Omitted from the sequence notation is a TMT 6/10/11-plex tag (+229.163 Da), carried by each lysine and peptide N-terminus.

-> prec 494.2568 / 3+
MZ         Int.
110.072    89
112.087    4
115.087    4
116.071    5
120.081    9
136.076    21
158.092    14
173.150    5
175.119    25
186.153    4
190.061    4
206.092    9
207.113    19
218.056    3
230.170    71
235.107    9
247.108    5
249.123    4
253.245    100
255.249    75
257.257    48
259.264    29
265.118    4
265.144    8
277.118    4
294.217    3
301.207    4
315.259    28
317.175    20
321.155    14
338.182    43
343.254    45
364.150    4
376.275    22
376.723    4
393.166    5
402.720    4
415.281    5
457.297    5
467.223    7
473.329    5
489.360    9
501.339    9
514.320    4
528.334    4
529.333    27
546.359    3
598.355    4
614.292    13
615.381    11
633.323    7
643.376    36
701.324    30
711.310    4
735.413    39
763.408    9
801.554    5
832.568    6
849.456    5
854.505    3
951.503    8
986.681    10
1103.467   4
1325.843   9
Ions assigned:
175.119,y1
338.182,y2
467.223,y3
614.292,y4
701.324,y5
343.254,b1
529.333,b2
643.376,b3
158.092,y1-17
321.155,y2-17
763.408,b4-17
849.456,b5-18
315.259,a1
501.339,a2
615.381,a3
207.113,int SF-28
235.107,int SF
249.123,int FE-28
277.118,int FE
364.150,int SFE
110.072,Imm-H
112.087,Imm-R-17
120.081,Imm-F
136.076,Imm-Y
230.170,tag ion
ID: IWNHSFEYR
Confidence in the match: 0.99
Alternative assignments: n/a
Modifications: only the fixed ones
Theoretical neutral mass: 1479.7462 Da
Precursor error: +1.6 ppm
Intensity explained: 52%
Bonds covered: 8 of 8
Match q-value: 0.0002
Protein match: glucose-6-phosphate 1-epimerase (KIW84_014049, A0A9D5GYM1)
Residues: 134-142
Neutral mass: 1479.749 Da
Order not shown by the fragments: none

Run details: The origin of the sample is Lathyrus oleraceus subsp. oleraceus. The sample: material: seed protein isolate. Enzyme: trypsin. Source instrument: Q Exactive.